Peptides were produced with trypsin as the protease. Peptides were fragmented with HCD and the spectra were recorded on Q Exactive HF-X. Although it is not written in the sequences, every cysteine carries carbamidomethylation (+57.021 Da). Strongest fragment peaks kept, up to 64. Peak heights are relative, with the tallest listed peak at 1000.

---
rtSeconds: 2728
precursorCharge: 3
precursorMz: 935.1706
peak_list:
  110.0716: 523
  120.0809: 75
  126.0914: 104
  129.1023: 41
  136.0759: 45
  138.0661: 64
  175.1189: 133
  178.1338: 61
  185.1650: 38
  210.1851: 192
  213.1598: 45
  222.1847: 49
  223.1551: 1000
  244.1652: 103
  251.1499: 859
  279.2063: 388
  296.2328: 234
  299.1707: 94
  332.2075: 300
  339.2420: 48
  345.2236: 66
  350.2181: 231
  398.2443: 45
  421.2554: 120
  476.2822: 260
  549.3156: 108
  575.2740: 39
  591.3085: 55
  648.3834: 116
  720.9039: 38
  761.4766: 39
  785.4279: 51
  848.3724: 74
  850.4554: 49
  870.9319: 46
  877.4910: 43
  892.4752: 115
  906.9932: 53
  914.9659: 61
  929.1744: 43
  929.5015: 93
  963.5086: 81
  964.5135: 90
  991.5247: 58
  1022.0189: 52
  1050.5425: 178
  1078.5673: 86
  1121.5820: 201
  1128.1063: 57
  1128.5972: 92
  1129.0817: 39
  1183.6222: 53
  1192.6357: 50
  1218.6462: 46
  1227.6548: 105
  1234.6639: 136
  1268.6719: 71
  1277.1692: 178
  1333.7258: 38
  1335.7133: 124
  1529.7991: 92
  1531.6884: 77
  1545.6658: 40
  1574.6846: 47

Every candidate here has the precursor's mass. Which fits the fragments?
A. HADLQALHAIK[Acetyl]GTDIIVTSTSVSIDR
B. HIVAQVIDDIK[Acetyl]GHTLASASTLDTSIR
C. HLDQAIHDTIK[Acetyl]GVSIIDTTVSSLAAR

Option B. Counting the matched b and y ions gives 2 for A, 28 for B and 5 for C.

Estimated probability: 99%
Matched peaks: {"175.1189": "y1", "476.2822": "y4", "591.3085": "y5", "892.4752": "y8", "963.5086": "y9", "1050.5425": "y10", "1121.5820": "y11", "1234.6639": "y12", "1335.7133": "y13", "1529.7991": "y15", "850.4554": "y16++", "906.9932": "y17++", "964.5135": "y18++", "1022.0189": "y19++", "1078.5673": "y20++", "1128.1063": "y21++", "1227.6548": "y23++", "1277.1692": "y24++", "1333.7258": "y25++", "251.1499": "b2", "350.2181": "b3", "421.2554": "b4", "549.3156": "b5", "648.3834": "b6", "761.4766": "b7", "991.5247": "b9", "785.4279": "b14++", "877.4910": "b16++", "1183.6222": "y22-NH3++", "1218.6462": "y23-H2O++", "1268.6719": "y24-NH3++", "332.2075": "b3-H2O", "223.1551": "a2", "929.1744": "prec-H2O+++", "929.5015": "prec-NH3+++", "185.1650": "int. IV-CO", "213.1598": "int. IV", "299.1707": "int. VAQ", "110.0716": "imm(H)", "126.0914": "imm(K(ac)-NH3)"}